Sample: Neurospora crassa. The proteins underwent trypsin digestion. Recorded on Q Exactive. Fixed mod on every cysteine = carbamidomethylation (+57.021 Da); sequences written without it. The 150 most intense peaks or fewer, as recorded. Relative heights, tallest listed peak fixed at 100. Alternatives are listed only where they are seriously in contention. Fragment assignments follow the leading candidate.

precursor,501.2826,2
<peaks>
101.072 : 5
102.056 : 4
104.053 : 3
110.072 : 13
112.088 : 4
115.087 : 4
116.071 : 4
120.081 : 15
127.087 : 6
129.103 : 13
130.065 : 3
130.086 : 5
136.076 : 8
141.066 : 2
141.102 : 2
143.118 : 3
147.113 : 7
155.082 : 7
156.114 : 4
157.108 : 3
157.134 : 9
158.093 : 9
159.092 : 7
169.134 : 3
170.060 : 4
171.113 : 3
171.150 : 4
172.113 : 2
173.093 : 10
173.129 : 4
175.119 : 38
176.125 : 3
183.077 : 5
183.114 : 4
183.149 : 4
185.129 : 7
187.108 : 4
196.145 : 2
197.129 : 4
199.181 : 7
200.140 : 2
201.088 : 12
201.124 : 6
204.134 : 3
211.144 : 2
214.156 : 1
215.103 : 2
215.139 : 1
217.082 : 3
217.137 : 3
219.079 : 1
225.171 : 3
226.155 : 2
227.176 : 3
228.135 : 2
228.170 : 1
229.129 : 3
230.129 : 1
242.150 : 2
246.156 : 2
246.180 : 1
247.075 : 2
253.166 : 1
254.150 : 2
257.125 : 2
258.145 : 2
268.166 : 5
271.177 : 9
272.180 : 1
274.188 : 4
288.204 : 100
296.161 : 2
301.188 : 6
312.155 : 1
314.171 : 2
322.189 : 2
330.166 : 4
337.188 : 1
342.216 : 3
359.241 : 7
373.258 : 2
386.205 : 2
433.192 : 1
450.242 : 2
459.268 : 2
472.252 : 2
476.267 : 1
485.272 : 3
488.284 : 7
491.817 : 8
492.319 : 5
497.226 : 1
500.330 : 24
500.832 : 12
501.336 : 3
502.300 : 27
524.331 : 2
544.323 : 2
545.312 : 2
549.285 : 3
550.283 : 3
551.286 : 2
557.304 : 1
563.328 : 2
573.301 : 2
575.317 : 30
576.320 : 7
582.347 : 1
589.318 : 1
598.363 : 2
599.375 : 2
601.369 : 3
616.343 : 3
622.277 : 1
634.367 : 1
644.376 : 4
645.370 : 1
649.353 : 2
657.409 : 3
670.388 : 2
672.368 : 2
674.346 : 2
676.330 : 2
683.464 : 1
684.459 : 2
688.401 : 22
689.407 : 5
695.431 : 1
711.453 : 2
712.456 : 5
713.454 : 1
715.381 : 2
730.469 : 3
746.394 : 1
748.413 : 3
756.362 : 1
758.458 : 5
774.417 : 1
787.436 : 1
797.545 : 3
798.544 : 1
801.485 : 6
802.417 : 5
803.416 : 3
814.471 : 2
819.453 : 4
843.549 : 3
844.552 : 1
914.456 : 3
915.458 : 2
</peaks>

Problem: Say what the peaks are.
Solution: 175.12 = y1, 246.16 = y2, 359.24 = y3, 488.28 = y4, 575.32 = y5, 688.40 = y6, 801.49 = y7, 201.09 = b2, 314.17 = b3, 157.11 = y1-H2O, 158.09 = y1-NH3, 229.13 = y2-NH3, 342.22 = y3-NH3, 557.30 = y5-H2O, 670.39 = y6-H2O, 183.08 = b2-H2O, 296.16 = b3-H2O, 102.06 = a1, 173.09 = a2, 312.16 = internal LSE-H2O, 330.17 = internal LSE, 112.09 = imm. R-NH3, 576.32 = y5 13C, 689.41 = y6 13C

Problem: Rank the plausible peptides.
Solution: EAILSEIAR
Confidence in the match: 99%

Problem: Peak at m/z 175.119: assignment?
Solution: m/z: 175.119 | Ion: y1 | Description: the last residue (R), charge 1+

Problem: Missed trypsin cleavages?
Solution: No site was missed.

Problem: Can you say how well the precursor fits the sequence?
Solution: The deviation from the calculated m/z of 501.2849 is -4.7 ppm.